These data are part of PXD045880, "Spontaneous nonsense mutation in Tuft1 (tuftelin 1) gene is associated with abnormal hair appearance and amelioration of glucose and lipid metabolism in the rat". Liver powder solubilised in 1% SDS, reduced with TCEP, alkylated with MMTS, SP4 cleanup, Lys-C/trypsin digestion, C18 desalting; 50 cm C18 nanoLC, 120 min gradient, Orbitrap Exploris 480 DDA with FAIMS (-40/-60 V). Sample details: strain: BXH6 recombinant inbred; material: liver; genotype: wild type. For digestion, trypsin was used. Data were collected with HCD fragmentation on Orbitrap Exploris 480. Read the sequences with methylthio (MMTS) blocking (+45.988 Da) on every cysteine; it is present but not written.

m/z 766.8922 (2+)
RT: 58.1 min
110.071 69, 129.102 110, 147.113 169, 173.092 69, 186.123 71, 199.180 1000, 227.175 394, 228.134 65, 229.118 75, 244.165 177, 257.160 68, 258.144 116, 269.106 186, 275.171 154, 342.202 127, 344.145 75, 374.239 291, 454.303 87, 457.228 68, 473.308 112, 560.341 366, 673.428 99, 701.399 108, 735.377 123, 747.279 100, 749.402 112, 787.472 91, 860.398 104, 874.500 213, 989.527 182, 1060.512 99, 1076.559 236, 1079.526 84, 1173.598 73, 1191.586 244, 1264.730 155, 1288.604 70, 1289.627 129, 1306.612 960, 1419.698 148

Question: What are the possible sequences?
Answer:
1. ILDDSDSNISVVQK (secure, 99%)

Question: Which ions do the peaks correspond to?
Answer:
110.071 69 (unknown), 129.102 110 (y1-H2O), 147.113 169 (y1), 173.092 69 (unknown), 186.123 71 (unknown), 199.180 1000 (a2), 227.175 394 (b2), 228.134 65 (int(NI)), 229.118 75 (int(LD)), 244.165 177 (unknown), 257.160 68 (y2-H2O), 258.144 116 (y2-NH3), 269.106 186 (unknown), 275.171 154 (y2), 342.202 127 (b3), 344.145 75 (int(LDD)), 374.239 291 (y3), 454.303 87 (unknown), 457.228 68 (b4), 473.308 112 (y4), 560.341 366 (y5), 673.428 99 (y6), 701.399 108 (unknown), 735.377 123 (unknown), 747.279 100 (unknown), 749.402 112 (unknown), 787.472 91 (y7), 860.398 104 (unknown), 874.500 213 (y8), 989.527 182 (y9), 1060.512 99 (unknown), 1076.559 236 (y10), 1079.526 84 (unknown), 1173.598 73 (unknown), 1191.586 244 (y11), 1264.730 155 (unknown), 1288.604 70 (y12-H2O), 1289.627 129 (unknown), 1306.612 960 (y12), 1419.698 148 (y13)

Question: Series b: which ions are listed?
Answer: b2, b3 and b4.

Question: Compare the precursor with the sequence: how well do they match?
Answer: Since the calculated m/z is 766.8938, the error works out to -2.0 ppm.

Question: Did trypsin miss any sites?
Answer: Missed sites: 0.

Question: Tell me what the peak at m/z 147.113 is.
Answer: The signal at m/z 147.113 corresponds to y1, namely the last residue (K), charge 1+.